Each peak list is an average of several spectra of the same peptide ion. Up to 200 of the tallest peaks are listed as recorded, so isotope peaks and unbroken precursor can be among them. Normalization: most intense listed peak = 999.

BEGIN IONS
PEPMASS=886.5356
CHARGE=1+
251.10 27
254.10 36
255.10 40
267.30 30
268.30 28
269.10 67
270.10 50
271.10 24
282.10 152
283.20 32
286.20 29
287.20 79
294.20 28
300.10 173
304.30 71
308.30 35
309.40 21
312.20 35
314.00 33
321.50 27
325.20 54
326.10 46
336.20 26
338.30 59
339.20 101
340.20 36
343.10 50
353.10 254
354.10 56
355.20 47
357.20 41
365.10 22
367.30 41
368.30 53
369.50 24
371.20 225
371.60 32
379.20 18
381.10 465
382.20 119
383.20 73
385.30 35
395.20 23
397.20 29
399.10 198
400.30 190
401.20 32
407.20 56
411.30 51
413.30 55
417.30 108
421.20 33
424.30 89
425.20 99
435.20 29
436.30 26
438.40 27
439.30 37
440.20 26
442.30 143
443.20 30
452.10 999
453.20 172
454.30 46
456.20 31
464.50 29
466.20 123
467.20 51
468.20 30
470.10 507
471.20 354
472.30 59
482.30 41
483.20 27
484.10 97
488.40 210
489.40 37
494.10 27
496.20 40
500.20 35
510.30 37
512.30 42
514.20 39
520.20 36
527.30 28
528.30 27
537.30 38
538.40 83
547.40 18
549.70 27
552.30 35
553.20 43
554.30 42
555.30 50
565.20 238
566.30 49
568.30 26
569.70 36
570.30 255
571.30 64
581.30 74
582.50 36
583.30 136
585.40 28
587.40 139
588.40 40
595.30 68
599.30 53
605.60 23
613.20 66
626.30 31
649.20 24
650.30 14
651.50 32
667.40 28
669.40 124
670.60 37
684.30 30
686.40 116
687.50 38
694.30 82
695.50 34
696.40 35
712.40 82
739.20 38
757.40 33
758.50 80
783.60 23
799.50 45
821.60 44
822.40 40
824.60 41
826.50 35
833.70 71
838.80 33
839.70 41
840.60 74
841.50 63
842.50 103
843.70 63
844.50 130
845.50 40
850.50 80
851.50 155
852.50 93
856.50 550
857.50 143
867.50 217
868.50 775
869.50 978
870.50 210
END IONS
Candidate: SIVVAIER (prob. 0.99)
Elemental formula: C39H71N11O12 | Monoisotopic mass: 885.5284 Da | Share of listed intensity explained: 42% | Bond coverage: 5 of 7 | Organism: Escherichia coli
Ions assigned:
b5-H2O	452.10
p-NH3	869.50
p-H2O	868.50
b5 or y4-H2O	470.10
b4-H2O	381.10
b6-H2O	565.20
a4	371.20
b4 or y3-H2O	399.10
b3	300.10
b5-H2O isotope	453.20
a5	442.30
y5	587.40
b6	583.30
b4-H2O isotope	382.20
y6	686.40
y3	417.30
b7-H2O	694.30
b7	712.40
b6-H2O isotope	566.30
y5 isotope	588.40
y6 isotope	687.50

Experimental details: The sample was prepared from Escherichia coli. MS2 fragmentation method: CID. Fragments were measured at unit resolution, so match them within 0.5 m/z.